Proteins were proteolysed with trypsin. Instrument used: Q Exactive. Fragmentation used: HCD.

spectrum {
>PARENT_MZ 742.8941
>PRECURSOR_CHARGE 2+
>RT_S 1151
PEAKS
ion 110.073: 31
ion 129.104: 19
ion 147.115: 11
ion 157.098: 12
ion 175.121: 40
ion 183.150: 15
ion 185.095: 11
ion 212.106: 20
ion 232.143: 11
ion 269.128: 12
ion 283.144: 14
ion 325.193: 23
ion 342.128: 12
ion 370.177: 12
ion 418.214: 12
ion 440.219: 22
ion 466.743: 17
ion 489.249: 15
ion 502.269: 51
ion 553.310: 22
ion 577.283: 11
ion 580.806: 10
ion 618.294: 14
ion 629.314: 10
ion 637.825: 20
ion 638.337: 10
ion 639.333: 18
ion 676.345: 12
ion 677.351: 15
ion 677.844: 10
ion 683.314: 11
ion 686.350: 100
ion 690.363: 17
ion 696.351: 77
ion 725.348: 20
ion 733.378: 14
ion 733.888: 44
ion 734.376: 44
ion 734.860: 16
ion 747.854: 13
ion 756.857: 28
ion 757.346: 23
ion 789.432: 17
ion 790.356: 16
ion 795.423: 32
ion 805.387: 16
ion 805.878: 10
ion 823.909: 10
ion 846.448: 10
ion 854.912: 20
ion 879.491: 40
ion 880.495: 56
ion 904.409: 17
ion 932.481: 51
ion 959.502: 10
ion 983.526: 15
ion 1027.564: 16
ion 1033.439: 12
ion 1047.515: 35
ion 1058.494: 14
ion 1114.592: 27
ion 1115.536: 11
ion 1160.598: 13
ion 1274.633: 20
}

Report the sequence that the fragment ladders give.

From precursor m/z 742.8941 and charge 2+, the neutral mass comes to 1483.774 Da.

For the y series, read from the C-terminus and start from water plus a proton (19.018):
y1 175.121: +156.103 = R
y? 502.269: +327.148 = a stretch that the mass alone does not identify
y? 639.333: +137.064 = H
y? 696.351: +57.018 = G
y? 795.423: +99.072 = V
y? 932.481: +137.058 = H
y? 1047.515: +115.034 = D
y? 1160.598: +113.083 = L/I
y? 1274.633: +114.035 = N
Gap from the last y ion to MH+: 210.15 = a mass that would fit L/I + P

From the N-terminus, the b series, with one proton (1.007) as its origin:
b? 325.193: +324.186 = a stretch that the mass alone does not identify
b? 553.310: +228.117 = a mass that would fit D + L/I, or E + V
b? 690.363: +137.053 = H
b? 789.432: +99.069 = V
b? 846.448: +57.016 = G
b? 983.526: +137.078 = H

Together the steps give [gap 210.15]NLDHVGH[gap 327.148]R, with each open stretch written as its mass. Leu and Ile weigh the same, so both are written L.

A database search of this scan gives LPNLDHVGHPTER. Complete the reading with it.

210.15 Da is LP, whose residues add up to 210.137.
327.148 Da is PTE, whose residues add up to 327.143.
Calculated mass 1483.753 Da; observed 1483.774 Da.

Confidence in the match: high, 99%
Fragment ions: H immonium (110.073), VG-CO internal (129.104), VG internal (157.098), y1 (175.121), a2 (183.150), PN internal (212.106), b3 (325.193), PNLD internal (440.219), y8^2 (466.743), y4 (502.269), b5 (553.310), PNLDH internal (577.283), y10^2 (580.806), y11-NH3^2 (629.314), y11^2 (637.825), y5 (639.333), PNLDHV internal (676.345), y12-H2O^2 (677.351), y12-NH3^2 (677.844), y12^2 (686.350), b6 (690.363), y6 (696.351), precursor-H2O^2 (733.888), precursor-NH3^2 (734.376), b7 (789.432), y7 (795.423), b8 (846.448), y8 (932.481), b9 (983.526), y9 (1047.515), y10 (1160.598), y11 (1274.633)